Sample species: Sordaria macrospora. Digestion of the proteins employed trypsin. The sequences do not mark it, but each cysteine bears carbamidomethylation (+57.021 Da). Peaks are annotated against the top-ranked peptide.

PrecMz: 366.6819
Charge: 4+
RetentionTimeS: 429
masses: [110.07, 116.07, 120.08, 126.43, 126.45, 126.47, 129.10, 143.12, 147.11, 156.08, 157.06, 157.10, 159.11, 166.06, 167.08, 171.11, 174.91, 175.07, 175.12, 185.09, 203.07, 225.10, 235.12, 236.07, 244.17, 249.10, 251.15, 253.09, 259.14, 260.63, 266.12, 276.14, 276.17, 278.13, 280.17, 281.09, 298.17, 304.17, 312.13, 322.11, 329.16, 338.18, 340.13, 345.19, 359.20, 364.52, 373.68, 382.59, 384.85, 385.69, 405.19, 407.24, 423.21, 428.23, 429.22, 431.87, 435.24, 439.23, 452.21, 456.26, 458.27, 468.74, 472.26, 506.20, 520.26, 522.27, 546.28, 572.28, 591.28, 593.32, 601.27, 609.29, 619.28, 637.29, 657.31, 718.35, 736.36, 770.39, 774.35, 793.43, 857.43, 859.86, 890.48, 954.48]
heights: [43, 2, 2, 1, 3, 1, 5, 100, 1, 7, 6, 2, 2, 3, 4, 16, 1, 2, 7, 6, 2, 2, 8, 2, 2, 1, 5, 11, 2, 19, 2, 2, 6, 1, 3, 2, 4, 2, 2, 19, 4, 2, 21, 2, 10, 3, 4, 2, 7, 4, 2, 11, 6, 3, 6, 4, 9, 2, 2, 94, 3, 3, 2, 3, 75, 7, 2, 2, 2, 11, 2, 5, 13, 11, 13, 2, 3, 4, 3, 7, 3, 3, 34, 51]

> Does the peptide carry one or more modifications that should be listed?
Yes, this peptide has oxidation on M11.

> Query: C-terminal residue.
Arginine, i.e. R.

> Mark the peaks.
a2 143.12
internal PS-28 157.10
internal PS-18 167.08
b2 171.11
internal SD-28 175.07
y1 175.12
internal PS 185.09
internal SD 203.07
internal DH-28 225.10
internal HP 235.12
internal LH 251.15
internal DH 253.09
y2-17 259.14
y4^2 260.63
y2 276.17
internal SDH-18 322.11
y5^2 329.16
internal SLH 338.18
internal SDH 340.13
y3-64 359.20
y9^3 364.52
y3-18 405.19
y3 423.21
y7^2 429.22
y11^3 431.87
internal HPSL 435.24
y4-64 456.26
y8-18^2 468.74
y4 520.26
y9^2 546.28
y5-64 593.32
y5 657.31
y6 770.39
y7-64 793.43
y7 857.43
y8-64 890.48
y8 954.48

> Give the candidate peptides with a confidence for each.
AVSDHPSLHPM[+15.9949]TR - 99%

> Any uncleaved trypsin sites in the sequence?
None present.

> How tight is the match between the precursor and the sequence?
The calculated value is m/z 366.6820, and the resulting error is -0.1 ppm.